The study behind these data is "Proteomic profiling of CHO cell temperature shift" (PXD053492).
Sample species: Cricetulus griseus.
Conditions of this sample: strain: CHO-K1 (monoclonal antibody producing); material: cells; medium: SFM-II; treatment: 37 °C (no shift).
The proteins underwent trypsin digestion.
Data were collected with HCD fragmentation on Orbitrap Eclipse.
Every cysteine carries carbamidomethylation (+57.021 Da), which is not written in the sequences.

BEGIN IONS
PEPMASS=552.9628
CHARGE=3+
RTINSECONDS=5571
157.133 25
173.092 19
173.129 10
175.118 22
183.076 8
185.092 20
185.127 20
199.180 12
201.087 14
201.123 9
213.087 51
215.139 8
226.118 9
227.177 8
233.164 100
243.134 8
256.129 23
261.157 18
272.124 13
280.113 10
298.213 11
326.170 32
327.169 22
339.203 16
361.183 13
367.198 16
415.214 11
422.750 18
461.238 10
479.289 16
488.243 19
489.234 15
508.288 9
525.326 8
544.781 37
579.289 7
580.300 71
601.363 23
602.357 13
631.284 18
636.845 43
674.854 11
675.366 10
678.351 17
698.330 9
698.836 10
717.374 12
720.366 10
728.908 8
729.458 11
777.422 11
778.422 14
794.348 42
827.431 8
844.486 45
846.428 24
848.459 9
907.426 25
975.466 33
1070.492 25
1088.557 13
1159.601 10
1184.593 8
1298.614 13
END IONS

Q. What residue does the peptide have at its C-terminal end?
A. Arginine [R].

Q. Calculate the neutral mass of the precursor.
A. Neutral mass = 3 × (m/z − 1.00728) = 1655.867 Da.

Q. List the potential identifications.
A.
  EAALLALEEDIKADR [high, 99%]

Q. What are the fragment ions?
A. 173.092: a2, 175.118: y1, 183.076: b2-H2O, 201.087: b2, 272.124: b3, 298.213: internal ALL, 361.183: y3, 367.198: b4-H2O, 415.214: y7-NH3++, 488.243: y8++, 544.781: y9++, 580.300: y10++, 602.357: y5, 636.845: y11++, 675.366: b13-H2O++, 728.908: y13++, 846.428: y7, 975.466: y8, 1088.557: y9, 1159.601: y10

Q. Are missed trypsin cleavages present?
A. 1; cleavage was missed after K12.

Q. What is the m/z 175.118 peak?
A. m/z 175.118 represents y1, namely the last residue (R), charge 1+.